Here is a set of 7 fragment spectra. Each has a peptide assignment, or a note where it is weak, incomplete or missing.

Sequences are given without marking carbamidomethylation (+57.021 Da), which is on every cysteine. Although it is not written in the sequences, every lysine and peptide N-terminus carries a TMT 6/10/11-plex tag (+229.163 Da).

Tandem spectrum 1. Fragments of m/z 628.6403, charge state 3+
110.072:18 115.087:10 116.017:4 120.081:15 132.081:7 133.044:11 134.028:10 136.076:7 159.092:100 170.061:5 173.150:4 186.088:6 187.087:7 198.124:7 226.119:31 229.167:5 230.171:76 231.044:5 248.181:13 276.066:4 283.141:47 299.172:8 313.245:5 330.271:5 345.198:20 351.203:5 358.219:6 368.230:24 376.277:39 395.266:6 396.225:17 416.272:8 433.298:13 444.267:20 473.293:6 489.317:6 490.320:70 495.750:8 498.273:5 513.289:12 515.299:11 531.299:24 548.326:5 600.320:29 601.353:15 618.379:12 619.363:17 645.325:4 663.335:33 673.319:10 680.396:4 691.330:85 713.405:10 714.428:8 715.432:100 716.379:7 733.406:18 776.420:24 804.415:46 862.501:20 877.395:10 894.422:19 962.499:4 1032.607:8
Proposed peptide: N(deam)VSCLWCN(deam)ENK, 0.99
Monoisotopic mass: 1882.8959 Da
Precursor mass error: +1.7 ppm
Bond coverage: 9 of 10
Stretches of unproven order: C7-N8
Ions assigned:
110.072 18 n/a
115.087 10 n/a
116.017 4 n/a
120.081 15 n/a
132.081 7 n/a
133.044 11 Imm-C(cam)
134.028 10 n/a
136.076 7 n/a
159.092 100 Imm-W
170.061 5 n/a
173.150 4 n/a
186.088 6 n/a
187.087 7 n/a
198.124 7 n/a
226.119 31 n/a
229.167 5 n/a
230.171 76 tag ion
231.044 5 n/a
248.181 13 n/a
276.066 4 int CN(deam)
283.141 47 n/a
299.172 8 n/a
313.245 5 n/a
330.271 5 n/a
345.198 20 b(1)
351.203 5 n/a
358.219 6 n/a
368.230 24 n/a
376.277 39 y(1)
395.266 6 n/a
396.225 17 n/a
416.272 8 a(2)
433.298 13 n/a
444.267 20 b(2)
473.293 6 y(2)-17
489.317 6 n/a
490.320 70 y(2)
495.750 8 n/a
498.273 5 n/a
513.289 12 b(3)-18
515.299 11 n/a
531.299 24 b(3)
548.326 5 n/a
600.320 29 n/a
601.353 15 y(3)-18
618.379 12 n/a
619.363 17 y(3)
645.325 4 n/a
663.335 33 a(4)
673.319 10 b(4)-18
680.396 4 n/a
691.330 85 b(4)
713.405 10 n/a
714.428 8 n/a
715.432 100 n/a
716.379 7 y(4)-18
733.406 18 n/a
776.420 24 a(5)
804.415 46 b(5)
862.501 20 n/a
877.395 10 y(5)-17
894.422 19 y(5)
962.499 4 n/a
1032.607 8 n/a

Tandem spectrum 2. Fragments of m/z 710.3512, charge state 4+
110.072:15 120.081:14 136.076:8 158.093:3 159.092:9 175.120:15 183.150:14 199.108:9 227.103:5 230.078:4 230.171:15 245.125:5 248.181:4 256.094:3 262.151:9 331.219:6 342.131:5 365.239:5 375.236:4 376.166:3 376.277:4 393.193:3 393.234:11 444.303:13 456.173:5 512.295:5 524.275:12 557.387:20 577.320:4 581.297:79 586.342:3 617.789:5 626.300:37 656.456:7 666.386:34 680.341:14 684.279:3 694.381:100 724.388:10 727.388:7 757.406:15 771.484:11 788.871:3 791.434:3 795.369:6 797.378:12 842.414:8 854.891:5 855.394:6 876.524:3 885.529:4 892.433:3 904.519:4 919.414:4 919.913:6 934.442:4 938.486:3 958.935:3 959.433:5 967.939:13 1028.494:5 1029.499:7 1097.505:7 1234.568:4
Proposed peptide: YMGLPIPEDNLDHYRN(deam)STVMSR, 0.99
Monoisotopic mass: 2837.3679 Da
Precursor mass error: +2.7 ppm
Bond coverage: 15 of 21
Stretches of unproven order: N10-D12, H13-R15, S17-V19
Ions assigned:
110.072 15 Imm-H
120.081 14 n/a
136.076 8 Imm-Y
158.093 3 y(1)-17
159.092 9 n/a
175.120 15 y(1)
183.150 14 n/a
199.108 9 int PE-28
227.103 5 int PE
230.078 4 int DN
230.171 15 tag ion
245.125 5 y(2)-17
248.181 4 n/a
256.094 3 n/a
262.151 9 y(2)
331.219 6 n/a
342.131 5 int PED
365.239 5 a(1)
375.236 4 n/a
376.166 3 y(3)-17
376.277 4 n/a
393.193 3 y(3)
393.234 11 b(1)
444.303 13 n/a
456.173 5 int PEDN
512.295 5 n/a
524.275 12 b(2)
557.387 20 n/a
577.320 4 n/a
581.297 79 b(3)
586.342 3 n/a
617.789 5 y(10)-17^2
626.300 37 y(10)^2
656.456 7 n/a
666.386 34 a(4)
680.341 14 y(6)
684.279 3 int PEDNLD
694.381 100 b(4)
724.388 10 n/a
727.388 7 n/a
757.406 15 n/a
771.484 11 n/a
788.871 3 y(13)-17^2
791.434 3 b(5)
795.369 6 y(7)
797.378 12 y(13)^2
842.414 8 n/a
854.891 5 y(14)^2
855.394 6 y(14)^2 13C
876.524 3 a(6)
885.529 4 n/a
892.433 3 n/a
904.519 4 b(6)
919.414 4 y(15)^2
919.913 6 y(15)^2 13C
934.442 4 y(8)-17
938.486 3 n/a
958.935 3 y(16)-18^2
959.433 5 y(16)-17^2
967.939 13 y(16)^2
1028.494 5 n/a
1029.499 7 n/a
1097.505 7 y(9)-17
1234.568 4 y(10)-17

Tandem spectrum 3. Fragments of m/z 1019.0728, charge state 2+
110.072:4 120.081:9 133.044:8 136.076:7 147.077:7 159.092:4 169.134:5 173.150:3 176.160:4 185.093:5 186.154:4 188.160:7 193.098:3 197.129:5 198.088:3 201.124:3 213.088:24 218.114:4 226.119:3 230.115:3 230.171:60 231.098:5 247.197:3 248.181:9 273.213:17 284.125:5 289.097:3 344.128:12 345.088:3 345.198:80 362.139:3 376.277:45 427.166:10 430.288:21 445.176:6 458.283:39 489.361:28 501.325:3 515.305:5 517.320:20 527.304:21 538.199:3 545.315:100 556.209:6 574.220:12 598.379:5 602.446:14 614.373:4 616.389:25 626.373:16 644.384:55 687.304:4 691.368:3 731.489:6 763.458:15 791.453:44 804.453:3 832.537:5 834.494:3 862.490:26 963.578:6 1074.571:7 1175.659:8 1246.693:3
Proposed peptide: DLSVFAPN(deam)MTEIIK, 0.99
Monoisotopic mass: 2036.1270 Da
Precursor mass error: +2.0 ppm
Bond coverage: 12 of 13
Stretches of unproven order: P7-N8
Ions assigned:
110.072 4 n/a
120.081 9 Imm-F
133.044 8 n/a
136.076 7 n/a
147.077 7 n/a
159.092 4 n/a
169.134 5 n/a
173.150 3 n/a
176.160 4 n/a
185.093 5 int PN(deam)-28
186.154 4 n/a
188.160 7 n/a
193.098 3 n/a
197.129 5 n/a
198.088 3 n/a
201.124 3 int LS
213.088 24 int PN(deam)
218.114 4 n/a
226.119 3 n/a
230.115 3 n/a
230.171 60 tag ion
231.098 5 int TE
247.197 3 n/a
248.181 9 n/a
273.213 17 n/a
284.125 5 int APN(deam)
289.097 3 n/a
344.128 12 int PN(deam)M
345.088 3 n/a
345.198 80 b(1)
362.139 3 int MTE
376.277 45 y(1)
427.166 10 n/a
430.288 21 a(2)
445.176 6 int PN(deam)MT
458.283 39 b(2)
489.361 28 y(2)
501.325 3 n/a
515.305 5 n/a
517.320 20 a(3)
527.304 21 b(3)-18
538.199 3 n/a
545.315 100 b(3)
556.209 6 n/a
574.220 12 int PN(deam)MTE
598.379 5 n/a
602.446 14 y(3)
614.373 4 n/a
616.389 25 a(4)
626.373 16 b(4)-18
644.384 55 b(4)
687.304 4 int PN(deam)MTEI
691.368 3 n/a
731.489 6 y(4)
763.458 15 a(5)
791.453 44 b(5)
804.453 3 n/a
832.537 5 y(5)
834.494 3 a(6)
862.490 26 b(6)
963.578 6 y(6)
1074.571 7 b(8)
1175.659 8 y(8)
1246.693 3 y(9)

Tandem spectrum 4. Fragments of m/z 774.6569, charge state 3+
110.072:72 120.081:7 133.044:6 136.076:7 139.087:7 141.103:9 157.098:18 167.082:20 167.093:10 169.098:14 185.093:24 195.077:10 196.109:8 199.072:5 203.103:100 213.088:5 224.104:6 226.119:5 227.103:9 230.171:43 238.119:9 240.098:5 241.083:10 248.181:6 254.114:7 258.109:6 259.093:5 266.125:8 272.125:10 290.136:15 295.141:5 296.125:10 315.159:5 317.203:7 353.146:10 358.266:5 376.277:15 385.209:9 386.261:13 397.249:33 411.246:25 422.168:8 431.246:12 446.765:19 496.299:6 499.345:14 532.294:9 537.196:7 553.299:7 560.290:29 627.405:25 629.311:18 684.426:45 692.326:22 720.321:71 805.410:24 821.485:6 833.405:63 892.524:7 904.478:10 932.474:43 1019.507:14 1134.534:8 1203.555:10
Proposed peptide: SNECLVSDS(ph)PEGS(ph)PALSPS, 0.90; alternatively SNECLVSDS(ph)PEGSPALS(ph)PS, 0.05
Monoisotopic mass: 2320.9374 Da
Precursor mass error: +4.9 ppm
Bond coverage: 10 of 18
Stretches of unproven order: S9-L16, P18-S19
Ions assigned for the leading candidate:
110.072 72 n/a
120.081 7 n/a
133.044 6 Imm-C(cam)
136.076 7 n/a
139.087 7 n/a
141.103 9 n/a
157.098 18 n/a
167.082 20 n/a
167.093 10 n/a
169.098 14 n/a
185.093 24 y(2)-18
195.077 10 n/a
196.109 8 n/a
199.072 5 n/a
203.103 100 y(2)
213.088 5 n/a
224.104 6 n/a
226.119 5 n/a
227.103 9 n/a
230.171 43 tag ion
238.119 9 n/a
240.098 5 n/a
241.083 10 n/a
248.181 6 n/a
254.114 7 n/a
258.109 6 n/a
259.093 5 n/a
266.125 8 n/a
272.125 10 y(3)-18
290.136 15 y(3)
295.141 5 n/a
296.125 10 n/a
315.159 5 n/a
317.203 7 b(1)
353.146 10 n/a
358.266 5 n/a
376.277 15 n/a
385.209 9 y(4)-18
386.261 13 n/a
397.249 33 n/a
411.246 25 n/a
422.168 8 n/a
431.246 12 b(2)
446.765 19 n/a
496.299 6 n/a
499.345 14 n/a
532.294 9 a(3)
537.196 7 n/a
553.299 7 y(6)-18
560.290 29 b(3)
627.405 25 n/a
629.311 18 n/a
684.426 45 n/a
692.326 22 a(4)
720.321 71 b(4)
805.410 24 a(5)
821.485 6 n/a
833.405 63 b(5)
892.524 7 n/a
904.478 10 a(6)
932.474 43 b(6)
1019.507 14 b(7)
1134.534 8 b(8)
1203.555 10 b(9)-98

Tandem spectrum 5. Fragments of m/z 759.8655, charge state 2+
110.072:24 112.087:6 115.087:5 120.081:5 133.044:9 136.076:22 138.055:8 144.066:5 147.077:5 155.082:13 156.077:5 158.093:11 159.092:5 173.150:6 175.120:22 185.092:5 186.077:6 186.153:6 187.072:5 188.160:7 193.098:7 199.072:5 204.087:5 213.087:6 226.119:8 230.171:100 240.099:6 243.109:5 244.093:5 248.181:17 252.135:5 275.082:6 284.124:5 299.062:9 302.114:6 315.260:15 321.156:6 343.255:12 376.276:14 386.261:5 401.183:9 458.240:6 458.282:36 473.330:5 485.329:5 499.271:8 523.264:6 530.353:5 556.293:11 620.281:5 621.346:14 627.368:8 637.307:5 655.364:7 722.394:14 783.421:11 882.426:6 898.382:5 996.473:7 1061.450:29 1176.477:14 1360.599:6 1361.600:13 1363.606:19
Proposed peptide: IN(deam)YTCNQGYR, 0.99
Monoisotopic mass: 1517.7136 Da
Precursor mass error: +1.9 ppm
Bond coverage: 7 of 9
Stretches of unproven order: Q7-Y9
Ions assigned:
110.072 24 n/a
112.087 6 Imm-R-17
115.087 5 n/a
120.081 5 n/a
133.044 9 Imm-C(cam)
136.076 22 Imm-Y
138.055 8 n/a
144.066 5 n/a
147.077 5 n/a
155.082 13 n/a
156.077 5 n/a
158.093 11 y(1)-17
159.092 5 n/a
173.150 6 n/a
175.120 22 y(1)
185.092 5 n/a
186.077 6 n/a
186.153 6 n/a
187.072 5 n/a
188.160 7 n/a
193.098 7 n/a
199.072 5 n/a
204.087 5 n/a
213.087 6 n/a
226.119 8 n/a
230.171 100 tag ion
240.099 6 n/a
243.109 5 n/a
244.093 5 n/a
248.181 17 n/a
252.135 5 n/a
275.082 6 n/a
284.124 5 n/a
299.062 9 n/a
302.114 6 n/a
315.260 15 a(1)
321.156 6 y(2)-17
343.255 12 b(1)
376.276 14 n/a
386.261 5 n/a
401.183 9 n/a
458.240 6 n/a
458.282 36 b(2)
473.330 5 n/a
485.329 5 n/a
499.271 8 n/a
523.264 6 y(4)
530.353 5 n/a
556.293 11 n/a
620.281 5 y(5)-17
621.346 14 b(3)
627.368 8 n/a
637.307 5 y(5)
655.364 7 n/a
722.394 14 b(4)
783.421 11 n/a
882.426 6 b(5)
898.382 5 y(7)
996.473 7 b(6)
1061.450 29 y(8)
1176.477 14 y(9)
1360.599 6 n/a
1361.600 13 n/a
1363.606 19 n/a

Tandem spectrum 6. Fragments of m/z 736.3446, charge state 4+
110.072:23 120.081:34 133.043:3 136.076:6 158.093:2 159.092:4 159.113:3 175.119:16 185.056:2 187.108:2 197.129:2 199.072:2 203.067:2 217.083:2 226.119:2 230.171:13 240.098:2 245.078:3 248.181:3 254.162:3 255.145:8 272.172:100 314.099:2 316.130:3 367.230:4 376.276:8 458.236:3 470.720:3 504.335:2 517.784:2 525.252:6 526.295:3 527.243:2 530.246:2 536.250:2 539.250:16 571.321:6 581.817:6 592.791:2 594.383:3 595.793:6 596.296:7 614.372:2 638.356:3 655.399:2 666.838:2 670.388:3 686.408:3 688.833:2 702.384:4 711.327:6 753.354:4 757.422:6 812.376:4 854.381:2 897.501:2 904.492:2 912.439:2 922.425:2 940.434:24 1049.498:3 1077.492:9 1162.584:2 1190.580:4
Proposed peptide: HN(deam)NDTQHIWESDSNEFSVIADPR isolated at M+1, 0.80; alternatively HNN(deam)DTQHIWESDSN(deam)EFSVIADPR, 0.05
Ions assigned for the leading candidate:
110.072 23 Imm-H
120.081 34 Imm-F
133.043 3 n/a
136.076 6 n/a
158.093 2 y(1)-17
159.092 4 Imm-W
159.113 3 int SV-28
175.119 16 y(1)
185.056 2 int SD-18
187.108 2 int SV
197.129 2 n/a
199.072 2 int DT-18
203.067 2 int SD
217.083 2 int DT
226.119 2 n/a
230.171 13 tag ion
240.098 2 n/a
245.078 3 n/a
248.181 3 n/a
254.162 3 y(2)-18
255.145 8 y(2)-17
272.172 100 y(2)
314.099 2 n/a
316.130 3 int WE
367.230 4 b(1)
376.276 8 n/a
458.236 3 y(4)
470.720 3 b(6)^2
504.335 2 n/a
517.784 2 n/a
525.252 6 n/a
526.295 3 n/a
527.243 2 n/a
530.246 2 b(7)-18^2
536.250 2 n/a
539.250 16 b(7)^2
571.321 6 y(5)
581.817 6 n/a
592.791 2 n/a
594.383 3 n/a
595.793 6 b(8)^2
596.296 7 b(3)
614.372 2 n/a
638.356 3 n/a
655.399 2 n/a
666.838 2 n/a
670.388 3 y(6)
686.408 3 n/a
688.833 2 b(9)^2
702.384 4 n/a
711.327 6 b(4)
753.354 4 b(10)^2
757.422 6 y(7)
812.376 4 b(5)
854.381 2 b(12)^2
897.501 2 n/a
904.492 2 y(8)
912.439 2 a(6)
922.425 2 b(6)-18
940.434 24 b(6)
1049.498 3 a(7)
1077.492 9 b(7)
1162.584 2 a(8)
1190.580 4 b(8)

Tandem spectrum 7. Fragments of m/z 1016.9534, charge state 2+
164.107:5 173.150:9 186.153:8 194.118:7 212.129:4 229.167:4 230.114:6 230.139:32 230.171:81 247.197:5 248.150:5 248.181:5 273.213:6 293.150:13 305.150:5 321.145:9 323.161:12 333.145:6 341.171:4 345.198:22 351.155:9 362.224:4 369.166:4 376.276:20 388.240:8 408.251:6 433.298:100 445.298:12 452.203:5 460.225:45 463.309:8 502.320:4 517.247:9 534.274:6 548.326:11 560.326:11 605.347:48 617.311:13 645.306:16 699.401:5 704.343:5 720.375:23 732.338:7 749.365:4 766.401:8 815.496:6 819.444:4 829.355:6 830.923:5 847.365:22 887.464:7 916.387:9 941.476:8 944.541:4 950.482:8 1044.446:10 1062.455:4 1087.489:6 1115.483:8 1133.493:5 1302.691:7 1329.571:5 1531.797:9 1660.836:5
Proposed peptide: DDGQSDS(ph)QAVDGDGK isolated at M+1, 0.90
Monoisotopic mass: 2030.8836 Da
Bond coverage: 12 of 14
Stretches of unproven order: S7-A9
Ions assigned:
164.107 5 n/a
173.150 9 n/a
186.153 8 n/a
194.118 7 n/a
212.129 4 n/a
229.167 4 n/a
230.114 6 n/a
230.139 32 n/a
230.171 81 tag ion
247.197 5 n/a
248.150 5 n/a
248.181 5 n/a
273.213 6 n/a
293.150 13 n/a
305.150 5 n/a
321.145 9 n/a
323.161 12 n/a
333.145 6 n/a
341.171 4 n/a
345.198 22 b(1)
351.155 9 n/a
362.224 4 n/a
369.166 4 n/a
376.276 20 y(1)
388.240 8 n/a
408.251 6 n/a
433.298 100 y(2)
445.298 12 n/a
452.203 5 n/a
460.225 45 b(2)
463.309 8 n/a
502.320 4 n/a
517.247 9 b(3)
534.274 6 n/a
548.326 11 y(3)
560.326 11 n/a
605.347 48 y(4)
617.311 13 a(4)
645.306 16 b(4)
699.401 5 n/a
704.343 5 a(5)
720.375 23 y(5)
732.338 7 b(5)
749.365 4 n/a
766.401 8 n/a
815.496 6 n/a
819.444 4 y(6)
829.355 6 b(6)-18
830.923 5 n/a
847.365 22 b(6)
887.464 7 n/a
916.387 9 b(7)-98
941.476 8 n/a
944.541 4 n/a
950.482 8 n/a
1044.446 10 b(8)-98
1062.455 4 n/a
1087.489 6 n/a
1115.483 8 b(9)-98
1133.493 5 n/a
1302.691 7 n/a
1329.571 5 b(11)-98
1531.797 9 n/a
1660.836 5 n/a

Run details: Derived from Mus musculus. Islet proteins digested, TMT labeled, sequential TiO2 enrichment of phosphopeptides and formerly sialylated N-linked glycopeptides; LC-MS/MS on Orbitrap Fusion Lumos and Q Exactive HF.